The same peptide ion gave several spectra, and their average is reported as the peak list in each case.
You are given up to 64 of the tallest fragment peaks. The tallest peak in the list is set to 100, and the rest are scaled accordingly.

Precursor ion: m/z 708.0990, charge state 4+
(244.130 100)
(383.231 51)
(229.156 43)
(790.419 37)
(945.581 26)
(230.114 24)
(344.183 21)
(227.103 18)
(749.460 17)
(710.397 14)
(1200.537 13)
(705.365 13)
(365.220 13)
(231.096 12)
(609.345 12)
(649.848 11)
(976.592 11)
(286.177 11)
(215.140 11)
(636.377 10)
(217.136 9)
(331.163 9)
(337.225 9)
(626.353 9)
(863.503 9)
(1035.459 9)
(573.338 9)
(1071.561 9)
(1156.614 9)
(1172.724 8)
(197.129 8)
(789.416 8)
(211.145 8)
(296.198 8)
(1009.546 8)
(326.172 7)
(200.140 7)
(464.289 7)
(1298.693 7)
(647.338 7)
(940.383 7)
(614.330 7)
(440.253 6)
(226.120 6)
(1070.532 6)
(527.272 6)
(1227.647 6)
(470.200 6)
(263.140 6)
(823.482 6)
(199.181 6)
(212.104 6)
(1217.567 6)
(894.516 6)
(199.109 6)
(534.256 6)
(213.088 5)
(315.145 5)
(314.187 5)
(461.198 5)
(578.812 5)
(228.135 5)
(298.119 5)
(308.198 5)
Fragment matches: 229.156 (y2-17), 470.200 (b9-18^2), 573.338 (y5), 578.812 (y10^2), 614.330 (y11^2), 649.848 (y12^2), 705.365 (y13-17^2), 710.397 (y6), 823.482 (y7), 894.516 (y8), 940.383 (b9-17), 1009.546 (y9), 1156.614 (y10), 1200.537 (b11-17), 1217.567 (b11), 1227.647 (y11), 1298.693 (y12)
Suggested sequence: QFVADHGDSLFWQAAFDALHAQQVK - fairly confident
Calculated monoisotopic mass: 2828.3671 Da

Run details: The sample derives from Escherichia coli. Fragmentation technique: HCD.